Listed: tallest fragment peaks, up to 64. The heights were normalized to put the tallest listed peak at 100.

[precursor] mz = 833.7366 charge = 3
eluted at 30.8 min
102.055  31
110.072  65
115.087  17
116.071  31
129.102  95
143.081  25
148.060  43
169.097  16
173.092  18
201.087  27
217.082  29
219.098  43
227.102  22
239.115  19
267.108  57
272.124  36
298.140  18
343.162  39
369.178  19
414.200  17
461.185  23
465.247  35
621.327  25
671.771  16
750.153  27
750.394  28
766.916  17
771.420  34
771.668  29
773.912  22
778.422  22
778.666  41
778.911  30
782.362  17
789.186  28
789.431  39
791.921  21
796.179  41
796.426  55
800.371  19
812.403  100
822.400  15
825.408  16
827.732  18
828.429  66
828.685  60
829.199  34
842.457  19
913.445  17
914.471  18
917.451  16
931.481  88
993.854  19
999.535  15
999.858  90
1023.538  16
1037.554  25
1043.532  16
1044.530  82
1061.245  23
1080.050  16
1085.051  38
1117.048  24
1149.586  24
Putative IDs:
#1 HEM[Oxidation]EEAQERADIAESQVNKLR | tentative, 60%
Precursor neutral mass: 2498.188 Da
Peak labels: y18^2 (1043.532), y19^2 (1117.048), b2 (267.108), b11^2 (671.771), y19-CH4SO^2 (1085.051), a2 (239.115), precursor-CH4SO^3 (812.403), precursor-H2O^3 (827.732), imm E (102.055), imm H (110.072)

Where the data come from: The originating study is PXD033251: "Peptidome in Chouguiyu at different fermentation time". The sample derives from Siniperca chuatsi. No protease step here; the peptides were measured undigested. Spectra were acquired by HCD fragmentation; the instrument was Q Exactive HF.